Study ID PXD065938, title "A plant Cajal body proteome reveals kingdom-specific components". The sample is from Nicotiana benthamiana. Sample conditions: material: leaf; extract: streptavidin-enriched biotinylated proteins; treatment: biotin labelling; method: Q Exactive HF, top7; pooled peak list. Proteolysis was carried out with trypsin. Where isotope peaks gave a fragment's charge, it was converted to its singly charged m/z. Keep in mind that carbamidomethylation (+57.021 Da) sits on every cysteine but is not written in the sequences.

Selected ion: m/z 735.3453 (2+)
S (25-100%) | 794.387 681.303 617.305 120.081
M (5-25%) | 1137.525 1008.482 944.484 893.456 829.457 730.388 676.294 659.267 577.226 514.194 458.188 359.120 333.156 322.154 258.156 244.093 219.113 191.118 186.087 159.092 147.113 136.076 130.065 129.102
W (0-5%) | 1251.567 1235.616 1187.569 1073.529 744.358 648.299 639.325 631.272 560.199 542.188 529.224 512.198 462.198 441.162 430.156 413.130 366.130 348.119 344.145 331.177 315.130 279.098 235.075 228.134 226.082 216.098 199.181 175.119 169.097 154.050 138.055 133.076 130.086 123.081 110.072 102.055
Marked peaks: y1 +R at 175.119, y2 +M[+15.9949] at 322.154, y5 +PFD at 681.303, y6 +I at 794.387, y7 +V at 893.456, y8 +D at 1008.482, y9 +E at 1137.525, y10 +N at 1251.567, b2 +FA at 219.113, b3 +N at 333.156, b4 +E at 462.198, b5 +D at 577.226, b6 +V at 676.294, y2-CH4SO at 258.156, y5-CH4SO at 617.305, y6-CH4SO at 730.388, y7-CH4SO at 829.457, y8-CH4SO at 944.484, y9-CH4SO at 1073.529, y10-CH4SO at 1187.569, b5-NH3 at 560.199, b6-NH3 at 659.267, a2 at 191.118, a6 at 648.299, int. AN at 186.087, int. NE-CO at 216.098, int. NE-H2O at 226.082, int. NE at 244.093, int. ANE at 315.130, int. EDV at 344.145, int. NED at 359.120, int. ANED at 430.156, int. NEDV at 458.188, imm. E at 102.055, imm. F at 120.081
Candidate: FANEDVIPFDM[+15.9949]R, probable, 90%
Mods: oxidation on M11 | Chemical formula: C65H96N16O21S | Calculated mass: 1468.6657 Da | Precursor neutral mass: 1468.676 Da | Order not fixed by the main ion series: F1-A2, P8-D10